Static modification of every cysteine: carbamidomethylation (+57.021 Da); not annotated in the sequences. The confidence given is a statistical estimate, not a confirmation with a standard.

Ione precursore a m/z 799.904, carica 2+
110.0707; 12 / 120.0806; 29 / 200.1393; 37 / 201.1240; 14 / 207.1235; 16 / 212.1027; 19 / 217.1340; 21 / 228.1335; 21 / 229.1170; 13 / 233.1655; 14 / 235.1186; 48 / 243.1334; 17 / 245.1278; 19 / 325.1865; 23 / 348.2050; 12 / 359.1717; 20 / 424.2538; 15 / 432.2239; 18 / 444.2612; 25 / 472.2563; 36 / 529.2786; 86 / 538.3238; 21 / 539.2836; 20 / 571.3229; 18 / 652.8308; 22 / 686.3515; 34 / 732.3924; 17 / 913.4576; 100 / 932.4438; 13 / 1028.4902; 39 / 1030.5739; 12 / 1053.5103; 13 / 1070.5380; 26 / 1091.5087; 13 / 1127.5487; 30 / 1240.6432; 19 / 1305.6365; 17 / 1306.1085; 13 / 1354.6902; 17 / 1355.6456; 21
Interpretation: FPNLVDPWTPHLY (99%)
Modifications: none
Calculated mass: 1597.7929 Da
Bonds covered: 8 of 12
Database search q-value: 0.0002
Taxon: Homo sapiens
Order taken from the database: F1-P2, P7-T9, L12-Y13
Fragment matches: 110.0707 imm. H; 120.0806 imm. F; 200.1393 int. NL-CO; 207.1235 int. PH-CO; 212.1027 int. PN; 217.1340 a2+; 228.1335 int. NL; 235.1186 int. PH; 245.1278 b2+; 325.1865 int. PNL; 348.2050 int. PHL; 359.1717 b3+; 424.2538 int. PNLV; 432.2239 y3+; 444.2612 a4+; 472.2563 b4+; 529.2786 y4+; 539.2836 int. PNLVD; 571.3229 b5+; 652.8308 b11++; 686.3515 b6+; 913.4576 y7+; 1028.4902 y8+; 1053.5103 b9-NH3+; 1070.5380 b9+; 1127.5487 y9+; 1240.6432 y10+; 1354.6902 y11+

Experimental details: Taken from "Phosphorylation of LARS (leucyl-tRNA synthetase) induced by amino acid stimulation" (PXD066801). The sample was obtained from Homo sapiens. Conditions of this sample: strain: HEK293T; material: cells; genotype: overexpression of FLAG-tagged LARS; extract: anti-FLAG affinity purification, in-gel digest of LARS band. Proteins were cut into peptides with trypsin. Run on Orbitrap Eclipse.